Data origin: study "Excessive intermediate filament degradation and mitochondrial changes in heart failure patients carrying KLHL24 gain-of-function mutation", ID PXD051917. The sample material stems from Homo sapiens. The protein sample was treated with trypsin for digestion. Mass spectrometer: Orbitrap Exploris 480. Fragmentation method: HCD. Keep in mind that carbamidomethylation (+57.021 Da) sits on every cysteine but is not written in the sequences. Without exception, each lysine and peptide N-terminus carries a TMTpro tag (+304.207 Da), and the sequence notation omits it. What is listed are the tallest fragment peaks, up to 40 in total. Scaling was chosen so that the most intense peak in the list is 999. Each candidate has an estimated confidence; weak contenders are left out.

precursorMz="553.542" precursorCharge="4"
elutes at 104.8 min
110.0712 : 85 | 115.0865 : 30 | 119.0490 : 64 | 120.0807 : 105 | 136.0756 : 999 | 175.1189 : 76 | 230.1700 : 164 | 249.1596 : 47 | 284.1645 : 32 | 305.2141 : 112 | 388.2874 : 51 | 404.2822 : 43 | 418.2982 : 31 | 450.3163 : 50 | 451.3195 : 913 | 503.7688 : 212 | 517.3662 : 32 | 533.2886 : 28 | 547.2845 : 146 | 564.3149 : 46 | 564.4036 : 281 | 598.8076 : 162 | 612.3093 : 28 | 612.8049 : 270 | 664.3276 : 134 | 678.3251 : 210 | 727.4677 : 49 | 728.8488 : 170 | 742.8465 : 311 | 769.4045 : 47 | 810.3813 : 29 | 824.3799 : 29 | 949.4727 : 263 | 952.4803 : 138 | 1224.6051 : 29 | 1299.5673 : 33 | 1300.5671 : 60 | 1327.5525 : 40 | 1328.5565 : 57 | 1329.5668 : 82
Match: GMLREDSMMEYLK [99%]
Modifications: only the fixed ones; Chemical formula: C83[13C]14H161N19[15N]4O28S3; Theoretical neutral mass: 2210.1395 Da; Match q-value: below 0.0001; From protein: Radixin (RDX, P35241); Species: Homo sapiens; Observed mass: 2210.139 Da; Order not shown by the fragments: G1-D6
Fragment annotation:
136.08	imm. Y
305.21	tag ion
451.32	y1
503.77	b6 2+
547.28	b7 2+
564.40	y2
612.80	b8 2+
678.33	b9 2+
727.47	y3
742.85	b10 2+
824.38	b11 2+
1224.61	b8